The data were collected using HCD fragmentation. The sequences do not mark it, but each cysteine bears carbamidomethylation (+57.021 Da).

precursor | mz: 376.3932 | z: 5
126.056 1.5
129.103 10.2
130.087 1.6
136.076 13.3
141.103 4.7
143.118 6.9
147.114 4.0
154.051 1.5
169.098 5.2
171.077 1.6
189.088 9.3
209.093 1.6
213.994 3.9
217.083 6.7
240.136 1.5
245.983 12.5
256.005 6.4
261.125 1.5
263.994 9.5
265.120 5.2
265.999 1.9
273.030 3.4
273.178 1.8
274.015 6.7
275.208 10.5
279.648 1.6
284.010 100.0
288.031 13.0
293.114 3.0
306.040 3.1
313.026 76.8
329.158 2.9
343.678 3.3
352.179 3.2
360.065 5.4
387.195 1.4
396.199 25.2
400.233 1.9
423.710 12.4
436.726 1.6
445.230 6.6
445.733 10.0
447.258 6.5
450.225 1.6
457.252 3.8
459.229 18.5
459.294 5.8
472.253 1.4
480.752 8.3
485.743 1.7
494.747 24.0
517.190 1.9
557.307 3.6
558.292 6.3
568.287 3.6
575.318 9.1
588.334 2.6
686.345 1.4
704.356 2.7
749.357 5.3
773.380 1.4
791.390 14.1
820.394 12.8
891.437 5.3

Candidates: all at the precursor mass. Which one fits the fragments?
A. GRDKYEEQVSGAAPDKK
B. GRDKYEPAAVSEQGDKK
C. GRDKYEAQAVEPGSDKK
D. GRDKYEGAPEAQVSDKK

Option: B; peptide: GRDKYEPAAVSEQGDKK.

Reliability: 99%
What each peak is: 396.199 is y7^2, 494.747 is b9^2, 459.229 is b8^2, 791.390 is y7, 136.076 is imm. Y, 423.710 is b7^2, 275.208 is y2, 129.103 is y1-H2O, 445.733 is y8^2, 575.318 is y5, 447.258 is y4, 558.292 is y5-NH3, 749.357 is b6, 147.114 is y1, 457.252 is b4, 557.307 is y5-H2O, 343.678 is y6-H2O^2, 329.158 is b3, 704.356 is y6, 400.233 is int(RDK), 485.743 is b9-H2O^2, 130.087 is y1-NH3, 436.726 is y8-H2O^2, 279.648 is y5-NH3^2, 450.225 is b8-H2O^2, 240.136 is int(PAA), 686.345 is y6-H2O, 773.380 is y7-H2O, 387.195 is y7-H2O^2, 472.253 is y9-H2O^2